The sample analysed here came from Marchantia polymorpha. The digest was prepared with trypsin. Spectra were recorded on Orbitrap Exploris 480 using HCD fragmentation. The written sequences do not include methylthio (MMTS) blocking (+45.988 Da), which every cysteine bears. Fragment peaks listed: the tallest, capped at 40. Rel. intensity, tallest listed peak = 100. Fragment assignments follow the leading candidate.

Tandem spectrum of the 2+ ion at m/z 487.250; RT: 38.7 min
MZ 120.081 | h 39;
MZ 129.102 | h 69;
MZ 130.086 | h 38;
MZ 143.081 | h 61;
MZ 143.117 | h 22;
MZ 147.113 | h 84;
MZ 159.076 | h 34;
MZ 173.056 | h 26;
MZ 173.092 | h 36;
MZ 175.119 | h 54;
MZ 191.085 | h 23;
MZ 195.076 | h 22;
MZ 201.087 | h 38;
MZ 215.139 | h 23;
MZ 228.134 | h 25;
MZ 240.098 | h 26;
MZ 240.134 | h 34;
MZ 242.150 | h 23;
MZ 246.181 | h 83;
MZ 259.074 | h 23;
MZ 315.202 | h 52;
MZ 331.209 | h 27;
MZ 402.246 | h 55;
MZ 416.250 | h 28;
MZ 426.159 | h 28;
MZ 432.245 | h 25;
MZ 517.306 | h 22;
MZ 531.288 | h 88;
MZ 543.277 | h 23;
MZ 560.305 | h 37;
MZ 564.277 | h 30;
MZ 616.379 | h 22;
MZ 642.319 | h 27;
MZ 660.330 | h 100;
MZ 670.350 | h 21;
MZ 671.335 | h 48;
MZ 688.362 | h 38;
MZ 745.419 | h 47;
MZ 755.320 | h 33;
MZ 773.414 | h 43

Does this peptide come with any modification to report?
No reportable modification.

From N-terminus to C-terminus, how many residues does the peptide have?
It contains 9 residues.

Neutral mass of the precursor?
That works out to 972.485 Da: (m/z − 1.00728) × 2.

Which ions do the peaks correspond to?
175.119: y1 +R, 331.209: y3 +GV, 402.246: y4 +A, 531.288: y5 +E, 660.330: y6 +E, 773.414: y7 +L, 201.087: b2 +EA, 642.319: y6-H2O, 173.092: a2, 228.134: internal AGV

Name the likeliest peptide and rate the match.
EALEEAGVR (prob. 99%)